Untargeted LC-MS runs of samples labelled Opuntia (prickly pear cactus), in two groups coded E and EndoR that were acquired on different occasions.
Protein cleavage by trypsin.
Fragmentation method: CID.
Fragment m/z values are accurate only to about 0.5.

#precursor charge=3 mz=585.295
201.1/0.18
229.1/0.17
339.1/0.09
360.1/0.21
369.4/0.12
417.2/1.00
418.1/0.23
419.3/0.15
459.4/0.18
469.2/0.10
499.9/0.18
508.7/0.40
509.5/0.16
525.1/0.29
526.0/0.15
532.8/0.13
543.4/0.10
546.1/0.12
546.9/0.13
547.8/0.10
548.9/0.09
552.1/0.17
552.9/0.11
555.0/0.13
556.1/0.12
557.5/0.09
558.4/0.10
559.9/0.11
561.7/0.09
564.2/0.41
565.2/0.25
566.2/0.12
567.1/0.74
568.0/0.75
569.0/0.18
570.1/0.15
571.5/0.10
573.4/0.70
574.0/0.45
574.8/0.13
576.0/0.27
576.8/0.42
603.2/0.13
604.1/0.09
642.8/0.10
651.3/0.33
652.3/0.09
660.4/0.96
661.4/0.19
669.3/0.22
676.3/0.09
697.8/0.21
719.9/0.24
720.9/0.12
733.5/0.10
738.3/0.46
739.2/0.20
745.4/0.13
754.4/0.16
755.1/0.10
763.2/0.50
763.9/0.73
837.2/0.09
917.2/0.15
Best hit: DLSSSLSQVVSSFGANR
Certainty: 0.99
Next best: nothing close
Calculated mass: 1752.8642 Da
Intensity explained: 43%
Bonds covered: 13 of 16
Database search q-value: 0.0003
Peak assignments:
201.1/0.18 = unassigned
229.1/0.17 = b2+
339.1/0.09 = unassigned
360.1/0.21 = y3+
369.4/0.12 = unassigned
417.2/1.00 = y4+
418.1/0.23 = y4+ isotope
419.3/0.15 = unassigned
459.4/0.18 = b9++
469.2/0.10 = y9++
499.9/0.18 = b10-H2O++
508.7/0.40 = b10++
509.5/0.16 = unassigned
525.1/0.29 = unassigned
526.0/0.15 = unassigned
532.8/0.13 = y10++
543.4/0.10 = b11-H2O++
546.1/0.12 = unassigned
546.9/0.13 = unassigned
547.8/0.10 = unassigned
548.9/0.09 = unassigned
552.1/0.17 = unassigned
552.9/0.11 = unassigned
555.0/0.13 = unassigned
556.1/0.12 = unassigned
557.5/0.09 = unassigned
558.4/0.10 = unassigned
559.9/0.11 = unassigned
561.7/0.09 = unassigned
564.2/0.41 = y5+
565.2/0.25 = unassigned
566.2/0.12 = unassigned
567.1/0.74 = unassigned
568.0/0.75 = unassigned
569.0/0.18 = unassigned
570.1/0.15 = unassigned
571.5/0.10 = unassigned
573.4/0.70 = unassigned
574.0/0.45 = unassigned
574.8/0.13 = unassigned
576.0/0.27 = unassigned
576.8/0.42 = unassigned
603.2/0.13 = b6+
604.1/0.09 = unassigned
642.8/0.10 = unassigned
651.3/0.33 = y6+
652.3/0.09 = y6+ isotope
660.4/0.96 = b13-H2O++
661.4/0.19 = unassigned
669.3/0.22 = b13++
676.3/0.09 = y13++
697.8/0.21 = b14++
719.9/0.24 = y14++
720.9/0.12 = unassigned
733.5/0.10 = b15++
738.3/0.46 = y7+
739.2/0.20 = y7+ isotope
745.4/0.13 = unassigned
754.4/0.16 = unassigned
755.1/0.10 = unassigned
763.2/0.50 = y15++
763.9/0.73 = unassigned
837.2/0.09 = unassigned
917.2/0.15 = unassigned